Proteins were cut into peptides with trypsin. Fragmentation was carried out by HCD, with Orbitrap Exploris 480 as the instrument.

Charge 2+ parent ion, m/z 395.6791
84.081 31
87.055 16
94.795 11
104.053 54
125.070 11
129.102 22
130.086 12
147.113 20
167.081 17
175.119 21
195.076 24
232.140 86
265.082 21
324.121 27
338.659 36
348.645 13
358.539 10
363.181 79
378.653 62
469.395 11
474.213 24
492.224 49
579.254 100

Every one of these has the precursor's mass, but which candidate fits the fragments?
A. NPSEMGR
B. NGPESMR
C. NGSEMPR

It's A: NPSEMGR.

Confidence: 99%
Ions assigned: y5 = 579.254; y2 = 232.140; y3 = 363.181; imm M = 104.053; y4 = 492.224; y6²⁺ = 338.659; b2-NH3 = 195.076; y4-H2O = 474.213; y1 = 175.119; a1 = 87.055